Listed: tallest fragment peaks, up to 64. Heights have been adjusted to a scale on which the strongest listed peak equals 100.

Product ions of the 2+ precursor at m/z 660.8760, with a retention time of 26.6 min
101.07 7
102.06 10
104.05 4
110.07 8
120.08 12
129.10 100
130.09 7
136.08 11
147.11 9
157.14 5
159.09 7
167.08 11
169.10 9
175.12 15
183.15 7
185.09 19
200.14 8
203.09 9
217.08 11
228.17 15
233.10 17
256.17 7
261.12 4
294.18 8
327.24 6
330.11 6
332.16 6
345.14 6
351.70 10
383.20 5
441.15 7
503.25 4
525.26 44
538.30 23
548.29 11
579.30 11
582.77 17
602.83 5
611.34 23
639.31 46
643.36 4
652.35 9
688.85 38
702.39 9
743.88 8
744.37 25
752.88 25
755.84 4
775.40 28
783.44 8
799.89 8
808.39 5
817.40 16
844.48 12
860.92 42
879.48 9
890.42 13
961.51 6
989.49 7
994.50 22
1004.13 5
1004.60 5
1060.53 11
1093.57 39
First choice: VKVDNLNPFFK
Assignment confidence: 0.99
Calculated mass: 1319.7238 Da
Explained intensity: 33%
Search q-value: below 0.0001
Protein match: O-antigen ligase-related protein (DEACI_0241, A0A8S0Y1L6)
Protein positions: 717-727
Measured neutral mass: 1319.737 Da
Order taken from the database: N5-L6, P8-F9
Peak labels:
ion	m/z
y1	147.11
y2	294.18
y4	538.30
y5	652.35
y7	879.48
y8	994.50
y9	1093.57
y10^2	611.34
b2	228.17
b3	327.24
b7	783.44
y1-H2O	129.10
y1-NH3	130.09
y10-NH3^2	602.83
imm. F	120.08

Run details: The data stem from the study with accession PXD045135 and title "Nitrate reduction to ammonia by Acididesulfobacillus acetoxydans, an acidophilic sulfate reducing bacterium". The sample originates from Acididesulfobacillus acetoxydans. Recorded for this sample: strain: DSM 29876; material: cells; medium: anoxic basal medium with glycerol and yeast extract; time: mid-exponential phase; treatment: nitrate as electron acceptor (20 mM nitrate). Protease for the digest: trypsin. Data were collected with HCD fragmentation on Orbitrap Exploris 480.